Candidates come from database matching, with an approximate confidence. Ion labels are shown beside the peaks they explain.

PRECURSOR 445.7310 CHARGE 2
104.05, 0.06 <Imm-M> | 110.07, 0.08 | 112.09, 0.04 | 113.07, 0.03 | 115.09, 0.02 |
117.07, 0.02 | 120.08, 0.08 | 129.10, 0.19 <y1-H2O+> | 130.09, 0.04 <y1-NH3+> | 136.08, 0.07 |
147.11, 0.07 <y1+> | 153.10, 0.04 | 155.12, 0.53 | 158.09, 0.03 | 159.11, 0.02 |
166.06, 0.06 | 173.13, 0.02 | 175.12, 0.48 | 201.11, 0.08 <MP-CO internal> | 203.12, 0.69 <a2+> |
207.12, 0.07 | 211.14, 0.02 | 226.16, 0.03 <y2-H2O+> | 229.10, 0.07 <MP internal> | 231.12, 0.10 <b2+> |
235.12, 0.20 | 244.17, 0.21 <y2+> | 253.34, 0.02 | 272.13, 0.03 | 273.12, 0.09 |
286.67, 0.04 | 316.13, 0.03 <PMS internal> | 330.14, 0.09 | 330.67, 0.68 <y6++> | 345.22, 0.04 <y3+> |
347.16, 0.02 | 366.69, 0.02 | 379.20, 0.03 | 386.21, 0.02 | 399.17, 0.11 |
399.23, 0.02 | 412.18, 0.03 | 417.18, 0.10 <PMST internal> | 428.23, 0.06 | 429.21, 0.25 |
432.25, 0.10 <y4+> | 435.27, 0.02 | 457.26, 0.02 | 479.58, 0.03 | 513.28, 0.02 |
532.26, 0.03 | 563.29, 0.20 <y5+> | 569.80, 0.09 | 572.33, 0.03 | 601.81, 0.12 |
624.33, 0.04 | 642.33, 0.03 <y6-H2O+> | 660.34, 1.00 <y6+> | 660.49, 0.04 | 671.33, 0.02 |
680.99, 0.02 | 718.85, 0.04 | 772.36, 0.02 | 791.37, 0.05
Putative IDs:
* VMPMSTPK	firm, 99%
Formula: C38H67N9O11S2
Monoisotopic mass: 889.4401 Da
Intensity explained: 54%
Backbone bonds with an ion: 6 of 7
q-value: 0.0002
Stretches of unproven order: V1-M2

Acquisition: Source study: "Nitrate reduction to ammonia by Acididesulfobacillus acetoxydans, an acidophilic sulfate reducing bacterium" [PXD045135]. Sample origin: Acididesulfobacillus acetoxydans. Enzyme: trypsin. Measured on Orbitrap Exploris 480 (HCD).